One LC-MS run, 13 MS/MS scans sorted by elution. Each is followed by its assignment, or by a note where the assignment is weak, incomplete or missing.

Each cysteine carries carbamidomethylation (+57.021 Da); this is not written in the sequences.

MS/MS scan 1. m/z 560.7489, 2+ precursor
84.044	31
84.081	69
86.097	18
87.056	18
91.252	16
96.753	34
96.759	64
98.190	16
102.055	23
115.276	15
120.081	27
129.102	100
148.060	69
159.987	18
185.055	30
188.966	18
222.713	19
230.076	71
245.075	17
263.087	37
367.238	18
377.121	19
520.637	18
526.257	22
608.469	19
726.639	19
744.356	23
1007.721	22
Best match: KNPADFANDE - fairly high
Elemental formula: C47H69N13O19 | Theoretical neutral mass: 1119.4833 Da | Share of listed intensity explained: 39% | Source protein: Cytochrome b-c1 complex subunit 8 (TRIADDRAFT_64359, B3SBC7) | Location: 151-160
Explained peaks: y(1)+ 148.060 | y(2)+ 263.087 | b(5)+ 526.257 | b(7)+ 744.356 | y(2)-H2O+ 245.075 | E-H2O immonium 84.044 | K-NH3 immonium 84.081 | N immonium 87.056 | E immonium 102.055 | F immonium 120.081

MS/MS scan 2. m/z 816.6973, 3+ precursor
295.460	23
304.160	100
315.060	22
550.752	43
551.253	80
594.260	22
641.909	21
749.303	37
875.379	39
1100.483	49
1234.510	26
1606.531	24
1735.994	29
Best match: LCAQEM[Oxidation]IQGDVSPGASASNPDER - low
Explained peaks: y(2)+ 304.160 | y(8)+ 875.379 | y(11)+ 1100.483 | y(11)++ 550.752 | y(12)++ 594.260 | b(6)+ 749.303

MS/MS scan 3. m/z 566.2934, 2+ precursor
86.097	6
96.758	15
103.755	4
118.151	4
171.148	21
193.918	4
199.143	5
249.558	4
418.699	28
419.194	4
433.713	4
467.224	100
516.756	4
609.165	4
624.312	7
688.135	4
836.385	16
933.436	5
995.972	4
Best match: VVPPDQSFSR - fairly high
Elemental formula: C50H78N14O16 | Theoretical neutral mass: 1130.5720 Da | Share of listed intensity explained: 77% | Source protein: Calpain-3 (TRIADDRAFT_63582, B3RJS5) | Location: 103-112
Explained peaks: y(5)+ 624.312 | y(7)+ 836.385 | y(7)++ 418.699 | y(8)+ 933.436 | y(8)++ 467.224 | y(9)++ 516.756 | b(2)+ 199.143 | a(2)+ 171.148

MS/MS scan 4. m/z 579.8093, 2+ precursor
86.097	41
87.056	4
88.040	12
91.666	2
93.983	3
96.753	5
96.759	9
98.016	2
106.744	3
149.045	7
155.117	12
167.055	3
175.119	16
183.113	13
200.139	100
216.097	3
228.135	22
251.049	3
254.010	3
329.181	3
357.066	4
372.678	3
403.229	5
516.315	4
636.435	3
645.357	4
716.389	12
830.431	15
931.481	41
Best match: NITNAEIVER - high
Elemental formula: C48H83N15O18 | Theoretical neutral mass: 1157.6041 Da | Share of listed intensity explained: 76% | Source protein: Peroxisomal bifunctional enzyme (TRIADDRAFT_63801, B3RQJ3) | Location: 580-589
Explained peaks: y(1)+ 175.119 | y(3)+ 403.229 | y(4)+ 516.315 | y(5)+ 645.357 | y(6)+ 716.389 | y(7)+ 830.431 | y(8)+ 931.481 | b(2)+ 228.135 | b(3)+ 329.181 | a(1)+ 87.056 | a(2)+ 200.139 | int. TN 216.097 | L/I immonium 86.097

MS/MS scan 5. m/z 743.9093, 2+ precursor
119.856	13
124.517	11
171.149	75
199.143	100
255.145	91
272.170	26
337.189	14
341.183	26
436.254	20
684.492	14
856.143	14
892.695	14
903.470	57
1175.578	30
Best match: VVLSGGAPLSTETQK - low
Explained peaks: y(8)+ 903.470 | y(12)+ 1175.578 | b(2)+ 199.143 | a(2)+ 171.149

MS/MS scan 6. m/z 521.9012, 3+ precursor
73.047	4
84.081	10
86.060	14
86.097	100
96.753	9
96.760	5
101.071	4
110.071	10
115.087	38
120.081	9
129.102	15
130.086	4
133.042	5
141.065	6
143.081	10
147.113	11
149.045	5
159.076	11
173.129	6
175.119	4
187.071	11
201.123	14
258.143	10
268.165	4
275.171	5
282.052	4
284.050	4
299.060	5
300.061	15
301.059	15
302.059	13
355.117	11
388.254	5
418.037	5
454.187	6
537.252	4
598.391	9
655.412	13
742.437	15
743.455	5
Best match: AAGCHVIGTCSSSEK - low
Explained peaks: y(1)+ 147.113 | y(5)+ 537.252 | b(2)+ 143.081 | y(1)-H2O+ 129.102 | y(1)-NH3+ 130.086 | y(2)-H2O+ 258.143 | a(2)+ 115.087 | int. GT-H2O 141.065 | int. GT 159.076 | int. GCH 355.117 | int. GCHV 454.187 | K-NH3 immonium 84.081 | L/I immonium 86.097 | H immonium 110.071 | C(cam) immonium 133.042

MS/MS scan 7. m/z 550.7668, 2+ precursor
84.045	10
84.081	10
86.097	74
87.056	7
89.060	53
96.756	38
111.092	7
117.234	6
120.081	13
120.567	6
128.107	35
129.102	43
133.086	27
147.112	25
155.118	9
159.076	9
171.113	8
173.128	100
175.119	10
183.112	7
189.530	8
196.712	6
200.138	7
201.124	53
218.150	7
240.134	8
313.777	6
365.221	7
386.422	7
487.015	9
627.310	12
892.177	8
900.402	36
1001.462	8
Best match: VTGSEFDFAK - high
Elemental formula: C50H73N11O17 | Theoretical neutral mass: 1099.5186 Da | Share of listed intensity explained: 52% | Source protein: Rab GDP dissociation inhibitor (TRIADDRAFT_35792, B3RUT3) | Location: 423-432
Explained peaks: y(1)+ 147.112 | y(2)+ 218.150 | y(3)+ 365.221 | y(5)+ 627.310 | y(8)+ 900.402 | y(9)+ 1001.462 | b(2)+ 201.124 | y(1)-H2O+ 129.102 | y(2)-H2O+ 200.138 | b(2)-H2O+ 183.112 | b(3)-H2O+ 240.134 | a(2)+ 173.128 | int. TG 159.076 | E-H2O immonium 84.045 | K-NH3 immonium 84.081 | F immonium 120.081

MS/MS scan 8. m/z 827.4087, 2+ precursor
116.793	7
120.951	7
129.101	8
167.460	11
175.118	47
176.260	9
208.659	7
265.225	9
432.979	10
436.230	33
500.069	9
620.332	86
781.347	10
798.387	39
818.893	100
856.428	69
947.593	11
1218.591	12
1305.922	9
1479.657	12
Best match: NANDINRPPPEFNR - fairly high
Elemental formula: C70H108N24O23 | Theoretical neutral mass: 1652.8019 Da | Share of listed intensity explained: 78% | Source protein: FERM domain-containing protein (TRIADDRAFT_64069, B3S275) | Location: 259-272
Explained peaks: y(1)+ 175.118 | y(3)+ 436.230 | y(7)+ 856.428 | y(10)++ 620.332 | b(7)+ 798.387 | b(11)+ 1218.591 | b(7)-NH3+ 781.347 | prec-NH3++ 818.893

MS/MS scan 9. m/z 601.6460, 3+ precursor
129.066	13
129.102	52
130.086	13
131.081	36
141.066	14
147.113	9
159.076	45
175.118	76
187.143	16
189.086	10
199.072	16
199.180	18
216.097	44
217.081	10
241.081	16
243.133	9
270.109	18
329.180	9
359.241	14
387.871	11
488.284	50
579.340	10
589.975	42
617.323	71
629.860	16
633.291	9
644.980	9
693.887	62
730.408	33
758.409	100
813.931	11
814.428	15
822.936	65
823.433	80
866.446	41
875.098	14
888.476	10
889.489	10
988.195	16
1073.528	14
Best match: ASEEQTRLSAIEEIAR - high
Elemental formula: C74H127N23O29 | Theoretical neutral mass: 1801.9170 Da | Share of listed intensity explained: 73% | Source protein: Staphylococcal nuclease domain-containing protein 1 (TRIADDRAFT_49990, B3RRQ5) | Location: 124-139
Explained peaks: y(1)+ 175.118 | y(3)+ 359.241 | y(4)+ 488.284 | y(5)+ 617.323 | y(6)+ 730.408 | y(8)+ 888.476 | y(10)++ 579.340 | y(11)++ 629.860 | y(12)++ 693.887 | y(13)++ 758.409 | y(14)++ 822.936 | y(15)++ 866.446 | b(2)+ 159.076 | b(10)+ 1073.528 | y(14)-H2O++ 813.931 | y(14)-NH3++ 814.428 | b(2)-H2O+ 141.066 | b(3)-H2O+ 270.109 | a(2)+ 131.081 | int. SE-CO 189.086 | int. SE-H2O 199.072 | int. SE 217.081 | int. IE 243.133 | y(14)++ 13C 823.433

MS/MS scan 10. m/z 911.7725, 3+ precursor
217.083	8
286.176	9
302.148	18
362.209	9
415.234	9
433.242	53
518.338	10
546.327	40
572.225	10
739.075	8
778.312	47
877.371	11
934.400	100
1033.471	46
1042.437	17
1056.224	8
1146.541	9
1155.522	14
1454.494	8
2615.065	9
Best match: IATFIPASAGSPESEELVGVNNEMDR - fairly high
Elemental formula: C116H185N31O43S | Theoretical neutral mass: 2732.2963 Da | Share of listed intensity explained: 77% | Source protein: Angiotensin-converting enzyme (TRIADDRAFT_37492, B3RUA8) | Location: 592-617
Explained peaks: y(6)+ 778.312 | y(7)+ 877.371 | y(8)+ 934.400 | y(9)+ 1033.471 | y(10)+ 1146.541 | b(3)+ 286.176 | b(4)+ 433.242 | b(5)+ 546.327 | b(4)-H2O+ 415.234 | int. ES 217.083 | int. TFI 362.209

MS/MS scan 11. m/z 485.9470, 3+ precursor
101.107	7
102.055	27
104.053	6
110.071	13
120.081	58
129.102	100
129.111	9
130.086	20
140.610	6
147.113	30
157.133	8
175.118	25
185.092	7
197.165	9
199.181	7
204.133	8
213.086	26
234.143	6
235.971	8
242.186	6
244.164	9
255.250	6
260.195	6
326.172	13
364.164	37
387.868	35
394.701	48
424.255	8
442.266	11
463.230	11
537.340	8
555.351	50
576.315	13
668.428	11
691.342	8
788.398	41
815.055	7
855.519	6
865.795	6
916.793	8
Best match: KAIEILPDLVCGK - high
Elemental formula: C65H114N16O19S | Theoretical neutral mass: 1454.8167 Da | Share of listed intensity explained: 67% | Source protein: T-complex protein 1 subunit theta (TRIADDRAFT_25783, B3RYD2) | Location: 137-149
Explained peaks: y(1)+ 147.113 | y(2)+ 204.133 | y(3)+ 364.164 | y(4)+ 463.230 | y(5)+ 576.315 | y(6)+ 691.342 | y(7)+ 788.398 | y(7)++ 394.701 | b(4)+ 442.266 | b(5)+ 555.351 | b(6)+ 668.428 | y(1)-H2O+ 129.102 | y(1)-NH3+ 130.086 | b(4)-H2O+ 424.255 | b(5)-H2O+ 537.340 | a(1)+ 101.107 | int. PD-CO 185.092 | int. PD 213.086 | int. LPD 326.172 | E immonium 102.055

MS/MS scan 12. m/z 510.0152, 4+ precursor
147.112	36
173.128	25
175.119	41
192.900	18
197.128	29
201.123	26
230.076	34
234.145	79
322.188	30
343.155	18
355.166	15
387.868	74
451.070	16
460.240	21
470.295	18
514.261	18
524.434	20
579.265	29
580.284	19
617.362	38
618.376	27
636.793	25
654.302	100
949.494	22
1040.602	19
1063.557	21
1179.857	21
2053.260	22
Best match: FKLDILDNEELKSEESK - fairly high
Elemental formula: C89H145N21O33 | Theoretical neutral mass: 2036.0314 Da | Share of listed intensity explained: 37% | Source protein: Polysaccharide biosynthesis domain-containing protein (TRIADDRAFT_58731, B3S3I3) | Location: 81-97
Explained peaks: y(1)+ 147.112 | y(2)+ 234.145 | y(5)+ 579.265 | y(8)+ 949.494 | y(11)++ 654.302 | b(5)+ 617.362 | int. KLDI 470.295

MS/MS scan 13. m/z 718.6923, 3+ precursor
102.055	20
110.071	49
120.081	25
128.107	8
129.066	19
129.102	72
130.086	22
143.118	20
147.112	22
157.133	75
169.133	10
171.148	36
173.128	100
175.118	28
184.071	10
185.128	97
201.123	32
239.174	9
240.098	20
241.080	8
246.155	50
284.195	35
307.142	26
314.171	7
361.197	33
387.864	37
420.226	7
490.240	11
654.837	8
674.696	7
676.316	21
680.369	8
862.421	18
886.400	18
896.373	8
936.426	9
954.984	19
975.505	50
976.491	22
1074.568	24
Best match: LAVVDESNDHVLSVWEWR - high
Elemental formula: C97H144N26O30 | Theoretical neutral mass: 2153.0542 Da | Share of listed intensity explained: 56% | Source protein: Uncharacterized protein (TRIADDRAFT_63428, B3SAR2) | Location: 247-264
Explained peaks: y(1)+ 175.118 | y(2)+ 361.197 | y(3)+ 490.240 | y(4)+ 676.316 | y(6)+ 862.421 | y(7)+ 975.505 | y(8)+ 1074.568 | y(14)++ 886.400 | b(2)+ 185.128 | b(3)+ 284.195 | a(2)+ 157.133 | int. LS-CO 173.128 | int. LS 201.123 | int. VVD 314.171 | E immonium 102.055 | H immonium 110.071

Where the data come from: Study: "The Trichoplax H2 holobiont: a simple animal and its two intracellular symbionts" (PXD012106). Sample species: Trichoplax sp. H2. Experimental condition: material: whole animals. Cleaved with trypsin. The measurements used Q Exactive as the mass spectrometer and HCD for fragmentation.